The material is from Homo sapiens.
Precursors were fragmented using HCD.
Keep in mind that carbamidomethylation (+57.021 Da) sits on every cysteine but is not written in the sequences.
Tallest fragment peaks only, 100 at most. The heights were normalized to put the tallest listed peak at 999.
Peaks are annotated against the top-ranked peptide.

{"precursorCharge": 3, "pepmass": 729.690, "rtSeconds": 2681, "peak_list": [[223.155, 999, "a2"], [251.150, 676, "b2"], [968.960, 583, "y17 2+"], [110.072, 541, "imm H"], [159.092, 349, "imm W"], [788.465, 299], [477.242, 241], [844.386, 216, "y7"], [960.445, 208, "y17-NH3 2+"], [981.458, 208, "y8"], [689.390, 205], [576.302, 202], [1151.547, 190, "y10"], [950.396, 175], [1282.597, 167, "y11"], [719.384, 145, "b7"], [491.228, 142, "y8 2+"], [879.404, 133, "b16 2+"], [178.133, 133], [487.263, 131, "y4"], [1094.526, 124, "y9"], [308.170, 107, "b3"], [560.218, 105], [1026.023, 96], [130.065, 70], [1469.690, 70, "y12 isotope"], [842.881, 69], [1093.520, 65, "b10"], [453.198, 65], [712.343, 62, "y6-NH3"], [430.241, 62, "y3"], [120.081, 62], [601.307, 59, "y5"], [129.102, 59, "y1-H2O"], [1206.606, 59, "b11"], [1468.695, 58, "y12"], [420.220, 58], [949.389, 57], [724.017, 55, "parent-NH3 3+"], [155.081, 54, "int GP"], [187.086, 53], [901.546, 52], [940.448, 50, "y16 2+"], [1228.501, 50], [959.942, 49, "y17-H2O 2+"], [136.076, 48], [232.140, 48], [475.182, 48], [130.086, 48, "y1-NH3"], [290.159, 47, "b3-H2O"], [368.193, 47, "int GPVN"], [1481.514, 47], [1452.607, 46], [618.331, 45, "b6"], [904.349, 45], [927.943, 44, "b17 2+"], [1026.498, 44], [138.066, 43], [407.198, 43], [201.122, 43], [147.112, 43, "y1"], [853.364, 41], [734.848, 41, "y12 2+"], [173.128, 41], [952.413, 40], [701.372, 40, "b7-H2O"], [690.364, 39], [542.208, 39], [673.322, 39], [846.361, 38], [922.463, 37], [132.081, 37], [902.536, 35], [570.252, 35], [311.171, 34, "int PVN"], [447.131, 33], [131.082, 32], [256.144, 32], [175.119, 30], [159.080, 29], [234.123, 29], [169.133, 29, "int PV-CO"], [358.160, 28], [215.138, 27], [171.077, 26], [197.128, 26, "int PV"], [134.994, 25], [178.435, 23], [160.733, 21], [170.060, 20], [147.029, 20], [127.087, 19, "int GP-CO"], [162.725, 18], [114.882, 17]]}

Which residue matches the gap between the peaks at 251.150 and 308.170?
It works out to 57.020, which fits glycine (G) (residue mass 57.021).

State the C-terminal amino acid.
It is lysine (K).

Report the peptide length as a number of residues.
Number of residues: 19.

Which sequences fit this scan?
HIGPVNTWMGLHDQNGPWK
Reliability: 0.99

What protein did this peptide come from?
Asialoglycoprotein receptor 1 (ASGR1, P07306), residues 204 to 222.

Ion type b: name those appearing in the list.
b2, b3, b6, b7, b10, b11, b16 and b17.

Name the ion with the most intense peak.
You are looking at a2 at m/z 223.155, which corresponds to the first 2 residues (HI), charge 1+, minus CO.

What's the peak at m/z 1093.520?
m/z 1093.520, ion b10, the first 10 residues (HIGPVNTWMG), charge 1+.